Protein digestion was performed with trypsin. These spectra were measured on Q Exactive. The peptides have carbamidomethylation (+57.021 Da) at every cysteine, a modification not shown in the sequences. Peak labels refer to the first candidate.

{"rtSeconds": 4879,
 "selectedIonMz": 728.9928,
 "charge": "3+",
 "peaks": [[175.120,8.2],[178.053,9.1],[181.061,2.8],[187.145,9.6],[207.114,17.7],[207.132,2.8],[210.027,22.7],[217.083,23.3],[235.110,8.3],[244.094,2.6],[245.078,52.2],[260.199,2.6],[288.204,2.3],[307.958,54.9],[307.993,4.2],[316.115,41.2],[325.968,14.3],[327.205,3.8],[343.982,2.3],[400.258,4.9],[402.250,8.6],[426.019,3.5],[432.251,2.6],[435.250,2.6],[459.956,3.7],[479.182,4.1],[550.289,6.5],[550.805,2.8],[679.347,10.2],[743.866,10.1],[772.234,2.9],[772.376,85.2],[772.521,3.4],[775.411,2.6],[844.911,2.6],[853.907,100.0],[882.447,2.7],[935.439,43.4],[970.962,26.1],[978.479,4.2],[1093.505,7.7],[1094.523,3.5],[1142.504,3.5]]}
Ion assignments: 175.120 y_1 | 288.204 y_2 | 402.250 y_3 | 435.250 y_7^2 | 679.347 y_11^2 | 743.866 y_12^2 | 772.376 y_13^2 | 853.907 y_14^2 | 935.439 y_15^2 | 970.962 y_16^2 | 245.078 b_2 | 316.115 b_3 | 479.182 b_4 | 844.911 y_14-H2O^2 | 217.083 a_2 | 207.114 int. AY-CO | 235.110 int. AY
Top hit: DEAYYGEEETEVRPDNIR (high, 99%)
Mass error: -1.9 ppm
Stretches of unproven order: D1-E2, E8-E11, V12-D15